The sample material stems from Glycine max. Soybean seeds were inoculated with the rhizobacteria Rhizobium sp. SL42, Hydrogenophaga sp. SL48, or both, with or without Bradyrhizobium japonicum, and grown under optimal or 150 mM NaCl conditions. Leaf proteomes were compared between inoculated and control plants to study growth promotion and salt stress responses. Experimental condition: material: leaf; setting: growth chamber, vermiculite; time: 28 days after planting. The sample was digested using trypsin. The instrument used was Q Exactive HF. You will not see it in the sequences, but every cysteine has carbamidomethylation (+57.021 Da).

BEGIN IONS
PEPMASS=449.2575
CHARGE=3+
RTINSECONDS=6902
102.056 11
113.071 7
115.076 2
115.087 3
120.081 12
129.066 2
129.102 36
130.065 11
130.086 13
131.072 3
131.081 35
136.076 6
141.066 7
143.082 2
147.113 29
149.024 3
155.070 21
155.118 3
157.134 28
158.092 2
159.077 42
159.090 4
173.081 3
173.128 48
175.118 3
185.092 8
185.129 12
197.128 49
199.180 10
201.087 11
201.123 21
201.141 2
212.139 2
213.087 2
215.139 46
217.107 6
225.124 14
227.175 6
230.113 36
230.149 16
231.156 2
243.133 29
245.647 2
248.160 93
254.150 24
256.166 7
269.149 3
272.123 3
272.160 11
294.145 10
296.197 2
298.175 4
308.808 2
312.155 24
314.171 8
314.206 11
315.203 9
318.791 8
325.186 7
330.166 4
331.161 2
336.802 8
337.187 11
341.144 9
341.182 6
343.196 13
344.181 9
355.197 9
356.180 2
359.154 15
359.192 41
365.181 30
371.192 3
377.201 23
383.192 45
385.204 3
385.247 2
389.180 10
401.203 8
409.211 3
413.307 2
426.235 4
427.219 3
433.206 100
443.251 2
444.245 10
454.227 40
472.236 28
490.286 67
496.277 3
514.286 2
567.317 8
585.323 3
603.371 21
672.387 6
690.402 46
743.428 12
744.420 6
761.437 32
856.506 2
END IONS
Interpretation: ELSAAIASILETK (prob. 0.99)
Modified residues: none; Molecular formula: C59H104N14O21; Calculated mass: 1344.7500 Da; Precursor error: +0.5 ppm; Cleavages seen: 11 of 12; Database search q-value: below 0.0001; Precursor neutral mass: 1344.751 Da
Annotation:
- y1, 147.113
- y2, 248.160
- y3, 377.201
- y4, 490.286
- y4(2+), 245.647
- y5, 603.371
- y6, 690.402
- y7, 761.437
- b2, 243.133
- b3, 330.166
- b4, 401.203
- b5, 472.236
- b6, 585.323
- y1-18, 129.102
- y1-17, 130.086
- y2-18, 230.149
- y3-18, 359.192
- y6-18, 672.387
- y7-18, 743.428
- y8-18, 856.506
- b2-18, 225.124
- b3-18, 312.155
- b4-18, 383.192
- b5-18, 454.227
- b6-18, 567.317
- a1, 102.056
- a2, 215.139
- a5, 444.245
- precursor-18(3+), 443.251
- AA-28 internal, 115.087
- SA-28 internal, 131.081
- SA-18 internal, 141.066
- AA internal, 143.082
- AI-28 internal, 157.134
- SA internal, 159.077
- LS-28 internal, 173.128
- AI internal, 185.129
- IL-28 internal, 199.180
- LS internal, 201.123
- IL internal, 227.175
- SAA internal, 230.113
- LSA-18 internal, 254.150
- AAI internal, 256.166
- LSA internal, 272.160
- SIL-18 internal, 296.197
- SIL internal, 314.206
- LSAA internal, 343.196
- LET internal, 344.181